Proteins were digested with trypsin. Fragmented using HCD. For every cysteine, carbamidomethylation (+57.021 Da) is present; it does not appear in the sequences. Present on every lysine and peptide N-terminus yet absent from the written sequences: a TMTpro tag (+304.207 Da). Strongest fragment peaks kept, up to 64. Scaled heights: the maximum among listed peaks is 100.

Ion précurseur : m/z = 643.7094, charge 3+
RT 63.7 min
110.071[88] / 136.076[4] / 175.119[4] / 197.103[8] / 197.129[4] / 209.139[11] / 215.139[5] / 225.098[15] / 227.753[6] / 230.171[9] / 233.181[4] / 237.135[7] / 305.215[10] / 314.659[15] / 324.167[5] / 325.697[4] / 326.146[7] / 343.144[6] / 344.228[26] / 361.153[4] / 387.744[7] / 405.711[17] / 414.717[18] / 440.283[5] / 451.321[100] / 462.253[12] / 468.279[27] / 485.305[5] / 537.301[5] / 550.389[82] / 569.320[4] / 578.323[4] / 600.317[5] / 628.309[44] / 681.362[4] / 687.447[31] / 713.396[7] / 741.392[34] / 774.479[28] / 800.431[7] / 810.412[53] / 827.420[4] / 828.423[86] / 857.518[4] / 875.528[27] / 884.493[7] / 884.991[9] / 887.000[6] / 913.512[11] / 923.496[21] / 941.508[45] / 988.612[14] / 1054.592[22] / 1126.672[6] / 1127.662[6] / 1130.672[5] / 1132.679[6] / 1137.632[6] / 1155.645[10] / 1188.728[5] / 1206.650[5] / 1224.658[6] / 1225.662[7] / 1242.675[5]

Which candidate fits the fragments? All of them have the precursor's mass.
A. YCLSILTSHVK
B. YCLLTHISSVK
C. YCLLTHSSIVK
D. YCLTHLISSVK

Answer: A
Matched b and y ions by option: 17 for A, 6 for B, 6 for C and 6 for D.

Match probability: 0.99
Peak annotations:
y1: 451.321
immonium H: 110.071
b4: 828.423
y2: 550.389
b4-H2O: 810.412
b5: 941.508
b2: 628.309
b3: 741.392
y3: 687.447
y4: 774.479
b1: 468.279
y5: 875.528
y3++: 344.228
b6: 1054.592
b5-H2O: 923.496
int. SH: 225.098
y6: 988.612
a5: 913.512
int. HV-CO: 209.139
b7: 1155.645
whole tag: 305.215
int. SH-CO: 197.103
int. HV: 237.135
y4++: 387.744
int. TSH: 326.146
b8-H2O isotope: 1225.662
a4: 800.431
a3: 713.396
b8-H2O: 1224.658
b7-H2O: 1137.632
int. CLS-H2O: 343.144
b8: 1242.675
int. SHV: 324.167
a1: 440.283
y8: 1188.728
int. LT: 215.139
a2: 600.317
int. LT-H2O: 197.129
b9-H2O++: 681.362
int. CLS: 361.153
y5-H2O: 857.518
immonium Y: 136.076